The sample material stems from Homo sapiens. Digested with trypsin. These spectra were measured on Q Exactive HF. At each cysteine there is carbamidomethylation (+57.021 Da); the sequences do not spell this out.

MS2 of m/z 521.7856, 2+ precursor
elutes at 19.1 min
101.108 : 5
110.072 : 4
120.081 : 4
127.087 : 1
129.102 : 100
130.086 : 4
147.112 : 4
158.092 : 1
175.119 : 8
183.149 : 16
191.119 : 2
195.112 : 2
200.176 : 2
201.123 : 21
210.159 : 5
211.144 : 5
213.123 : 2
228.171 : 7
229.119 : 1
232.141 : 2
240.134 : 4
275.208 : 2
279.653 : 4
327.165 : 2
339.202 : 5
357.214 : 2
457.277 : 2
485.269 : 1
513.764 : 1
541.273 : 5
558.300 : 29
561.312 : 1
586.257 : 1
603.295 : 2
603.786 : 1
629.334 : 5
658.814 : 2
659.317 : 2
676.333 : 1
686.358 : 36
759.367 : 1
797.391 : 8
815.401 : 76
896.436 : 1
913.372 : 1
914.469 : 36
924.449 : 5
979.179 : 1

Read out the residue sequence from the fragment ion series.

The 2+ precursor ion, m/z 521.7856, has neutral mass 1041.557 Da.

y ions read from the C-terminal end; the starting point is water plus a proton (19.018):
y1 175.119: +156.101 = R
y2 232.141: +57.022 = G
y ion 558.300: +326.159 = residues left unassigned
y ion 629.334: +71.034 = A
y ion 686.358: +57.024 = G
y ion 815.401: +129.043 = E
y ion 914.469: +99.068 = V
Step from the last y ion to MH+: 128.09 = K

b fragments, read from the N-terminus, starting with one proton (1.007):
b2 228.171: +227.164 = a mass that would fit K + V
b3 357.214: +129.043 = E
b ion 485.269: +128.055 = a mass that would fit Q, or A + G

Reading, N- to C-terminus: KVEGA<gap 326.159>GR (unresolved stretches are given as masses).

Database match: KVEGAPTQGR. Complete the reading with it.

Gap 326.159 -> PTQ (326.159)
The whole peptide comes to 1041.557 Da, against 1041.557 measured.

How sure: 0.99
Peaks accounted for:
- 175.119: y1
- 232.141: y2
- 558.300: y5
- 279.653: y5^2+
- 629.334: y6
- 686.358: y7
- 815.401: y8
- 914.469: y9
- 228.171: b2
- 357.214: b3
- 485.269: b5
- 158.092: y1-NH3
- 541.273: y5-NH3
- 797.391: y8-H2O
- 210.159: b2-H2O
- 211.144: b2-NH3
- 339.202: b3-H2O
- 101.108: a1
- 200.176: a2
- 457.277: a5
- 201.123: int. VE-CO
- 229.119: int. VE
- 327.165: int. PTQ